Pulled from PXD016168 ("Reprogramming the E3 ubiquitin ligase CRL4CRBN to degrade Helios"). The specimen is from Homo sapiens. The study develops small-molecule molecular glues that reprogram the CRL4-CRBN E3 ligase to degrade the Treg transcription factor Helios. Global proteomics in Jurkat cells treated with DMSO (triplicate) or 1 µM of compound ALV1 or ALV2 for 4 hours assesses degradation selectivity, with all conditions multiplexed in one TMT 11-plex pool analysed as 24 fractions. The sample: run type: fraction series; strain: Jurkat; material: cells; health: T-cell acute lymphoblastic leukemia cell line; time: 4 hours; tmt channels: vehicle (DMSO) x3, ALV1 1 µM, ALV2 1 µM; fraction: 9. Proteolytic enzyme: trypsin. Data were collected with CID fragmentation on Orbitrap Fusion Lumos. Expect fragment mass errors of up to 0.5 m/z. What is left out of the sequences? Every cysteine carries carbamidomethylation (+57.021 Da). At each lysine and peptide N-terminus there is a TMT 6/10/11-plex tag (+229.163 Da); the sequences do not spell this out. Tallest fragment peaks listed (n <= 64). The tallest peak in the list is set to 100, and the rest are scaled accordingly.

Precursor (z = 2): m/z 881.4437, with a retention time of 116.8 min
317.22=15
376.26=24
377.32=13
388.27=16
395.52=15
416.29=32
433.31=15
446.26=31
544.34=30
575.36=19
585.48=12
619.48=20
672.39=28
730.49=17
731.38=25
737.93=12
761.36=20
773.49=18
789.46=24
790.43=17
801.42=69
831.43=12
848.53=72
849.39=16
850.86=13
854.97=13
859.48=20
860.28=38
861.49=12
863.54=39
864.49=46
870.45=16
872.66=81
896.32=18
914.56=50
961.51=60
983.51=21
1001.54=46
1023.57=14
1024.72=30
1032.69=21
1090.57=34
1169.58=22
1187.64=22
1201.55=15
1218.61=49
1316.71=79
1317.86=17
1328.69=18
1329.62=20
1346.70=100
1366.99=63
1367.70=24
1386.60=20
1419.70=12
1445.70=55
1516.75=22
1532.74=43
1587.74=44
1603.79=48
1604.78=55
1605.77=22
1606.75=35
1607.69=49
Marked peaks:
317.22,y3
446.26,y4
575.36,y5
761.36,y6
848.53,y7
961.51,y8
1090.57,y9
1218.61,y10
1346.70,y11
416.29,b1
544.34,b2
672.39,b3
801.42,b4
914.56,b5
1001.54,b6
1187.64,b7
1316.71,b8
1445.70,b9
1516.75,b10
1587.74,b11
831.43,y7-NH3
1201.55,y10-NH3
1328.69,y11-H2O
1329.62,y11-NH3
983.51,b6-H2O
1169.58,b7-H2O
388.27,a1
773.49,a4
872.66,p-H2O²⁺
849.39,y7 M+1
1317.86,b8 M+1
Match: WQQELSWEEAAR
Assignment confidence: confident
Molecular formula: C76[13C]4H117N20[15N]O24
Share of listed intensity explained: 57%
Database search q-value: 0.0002
From protein: Selenoprotein N (SELENON, Q9NZV5)
Residues: 405-416
Observed mass: 1760.873 Da
Residues whose order the peaks leave open: none